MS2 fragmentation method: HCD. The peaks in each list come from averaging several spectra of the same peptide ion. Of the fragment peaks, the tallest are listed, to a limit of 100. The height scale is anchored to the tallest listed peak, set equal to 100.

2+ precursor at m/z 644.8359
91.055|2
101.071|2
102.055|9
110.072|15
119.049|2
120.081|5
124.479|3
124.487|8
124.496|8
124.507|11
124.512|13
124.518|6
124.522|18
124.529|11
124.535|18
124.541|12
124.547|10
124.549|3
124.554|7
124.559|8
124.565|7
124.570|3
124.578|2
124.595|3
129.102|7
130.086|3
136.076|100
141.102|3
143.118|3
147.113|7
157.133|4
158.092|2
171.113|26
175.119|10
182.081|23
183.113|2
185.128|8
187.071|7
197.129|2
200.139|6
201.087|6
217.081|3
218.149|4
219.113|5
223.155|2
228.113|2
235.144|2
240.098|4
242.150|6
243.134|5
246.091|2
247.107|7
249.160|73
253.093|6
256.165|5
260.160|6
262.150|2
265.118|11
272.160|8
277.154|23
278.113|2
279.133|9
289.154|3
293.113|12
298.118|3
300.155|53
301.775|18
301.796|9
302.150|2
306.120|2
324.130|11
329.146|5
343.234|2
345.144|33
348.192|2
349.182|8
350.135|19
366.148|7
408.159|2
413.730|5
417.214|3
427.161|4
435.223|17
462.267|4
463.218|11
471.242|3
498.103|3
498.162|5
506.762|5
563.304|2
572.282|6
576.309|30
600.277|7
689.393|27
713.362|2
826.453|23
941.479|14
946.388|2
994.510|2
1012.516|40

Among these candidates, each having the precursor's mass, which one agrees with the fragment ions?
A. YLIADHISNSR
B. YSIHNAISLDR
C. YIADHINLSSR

YIADHINLSSR, listed as C. The counts of b and y ions that match are 11 for A, 2 for B and 18 for C.

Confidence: high
Fragment assignments: 136.076 (immonium Y), 249.160 (a_2), 300.155 (int(IAD)), 1012.516 (y_9), 576.309 (y_5), 689.393 (y_6), 277.154 (b_2), 826.453 (y_7), 435.223 (a_4), 110.072 (immonium H), 941.479 (y_8), 463.218 (b_4), 324.130 (int(ADH)), 175.119 (y_1), 349.182 (y_3), 185.128 (int(IA)), 187.071 (int(AD)), 600.277 (b_5), 253.093 (int(DH)), 572.282 (a_5), 506.762 (y_9++), 413.730 (y_7++), 157.133 (int(IA-CO)), 462.267 (y_4), 471.242 (y_8++), 994.510 (y_9-H2O), 713.362 (b_6), 563.304 (y_10++), 348.192 (b_3), 158.092 (y_1-NH3), 262.150 (y_2)